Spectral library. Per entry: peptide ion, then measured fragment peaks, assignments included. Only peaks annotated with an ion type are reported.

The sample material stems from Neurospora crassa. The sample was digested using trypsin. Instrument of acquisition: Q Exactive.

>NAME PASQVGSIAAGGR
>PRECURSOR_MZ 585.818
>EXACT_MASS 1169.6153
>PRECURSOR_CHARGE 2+
# m/z | Abundance | ion
101.071 | 25 | imm. Q
112.088 | 9 | imm. R-17
141.102 | 70 | a2
157.108 | 8 | y1-18
158.092 | 31 | y1-17
169.097 | 50 | b2
175.119 | 100 | y1
238.120 | 9 | b3-18
240.134 | 11 | int GSI-18
256.128 | 35 | b3
258.144 | 25 | int GSI
329.180 | 7 | int GSIA
366.176 | 9 | b4-18
384.186 | 21 | b4
431.234 | 11 | y5
631.349 | 7 | y7
688.376 | 99 | y8
787.438 | 60 | y9
915.489 | 18 | y10
1002.539 | 41 | y11
1073.562 | 27 | y12
How sure: firm, 99%

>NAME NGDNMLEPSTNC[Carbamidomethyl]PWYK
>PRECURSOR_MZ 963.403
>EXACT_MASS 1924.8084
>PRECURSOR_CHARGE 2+
# m/z | Abundance | ion
104.053 | 10 | imm. M
129.102 | 14 | y1-18
130.087 | 3 | y1-17
133.043 | 5 | imm. C(cam)
136.075 | 11 | imm. Y
147.113 | 20 | y1
155.045 | 4 | b2-17
159.092 | 5 | imm. W
172.072 | 18 | b2
185.092 | 4 | int PS
218.095 | 4 | int NM-28
230.078 | 6 | int DN
243.134 | 4 | int LE
246.091 | 13 | int NM
256.145 | 11 | int PW-28
269.087 | 11 | b3-18
270.072 | 4 | b3-17
284.139 | 26 | int PW
287.098 | 26 | b3
292.167 | 7 | y2-18
310.176 | 31 | y2
359.173 | 10 | int NML
361.115 | 4 | int DNM
384.114 | 26 | b4-17
400.182 | 8 | int PSTN
401.141 | 23 | b4
418.136 | 3 | int GDNM
444.168 | 14 | int C[Carbamidomethyl]PW
447.202 | 16 | int PWY
496.255 | 5 | y3
515.154 | 31 | b5-17
532.178 | 28 | b5
560.214 | 19 | int PSTNC[Carbamidomethyl]
576.760 | 3 | y9^2+
593.308 | 69 | y4
628.241 | 11 | b6-17
753.332 | 19 | y5
757.276 | 4 | b7-17
867.369 | 11 | y6
968.425 | 4 | y7
1055.447 | 5 | y8
1134.494 | 4 | y9-18
1152.514 | 100 | y9
1263.527 | 13 | y10-18
1281.542 | 11 | y10
How sure: firm, 99%